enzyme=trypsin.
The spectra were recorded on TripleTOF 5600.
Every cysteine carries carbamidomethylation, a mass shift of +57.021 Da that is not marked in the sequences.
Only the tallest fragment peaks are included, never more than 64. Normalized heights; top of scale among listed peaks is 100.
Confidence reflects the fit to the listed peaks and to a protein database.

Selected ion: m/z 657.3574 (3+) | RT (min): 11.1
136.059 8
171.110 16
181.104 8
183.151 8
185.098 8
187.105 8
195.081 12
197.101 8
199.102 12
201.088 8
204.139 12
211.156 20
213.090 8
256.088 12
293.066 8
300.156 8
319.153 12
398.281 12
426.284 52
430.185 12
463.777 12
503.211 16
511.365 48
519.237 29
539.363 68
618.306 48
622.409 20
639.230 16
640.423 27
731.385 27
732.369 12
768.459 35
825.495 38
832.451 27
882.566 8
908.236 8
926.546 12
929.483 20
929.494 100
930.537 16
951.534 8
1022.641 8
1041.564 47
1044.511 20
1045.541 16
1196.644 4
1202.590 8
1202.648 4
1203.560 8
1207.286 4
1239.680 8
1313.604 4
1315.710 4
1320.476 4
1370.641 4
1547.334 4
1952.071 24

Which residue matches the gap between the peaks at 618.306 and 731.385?
The step is 113.079; leucine or isoleucine (L/I) has residue mass 113.084 and matches it.

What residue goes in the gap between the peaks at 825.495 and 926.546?
The peaks are 101.051 apart, matching threonine (T) with residue mass 101.048.

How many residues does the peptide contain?
19 residues.

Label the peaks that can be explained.
519.237 (y5) | 618.306 (y6 +V) | 731.385 (y7 +I) | 832.451 (y8 +T) | 929.494 (y9 +P) | 1044.511 (y10 +D) | 1202.590 (y12 +GT) | 426.284 (b4) | 539.363 (b5 +I) | 640.423 (b6 +T) | 768.459 (b7 +Q) | 825.495 (b8 +G) | 926.546 (b9 +T) | 463.777 (b9^2) | 1041.564 (b10 +D) | 1239.680 (b12 +PT) | 187.105 (y2-NH3) | 1313.604 (y13-NH3) | 622.409 (b6-H2O) | 201.088 (internal AE) | 300.156 (internal VAE)

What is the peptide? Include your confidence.
RVAVITQGTDPTIVAEDGK, very high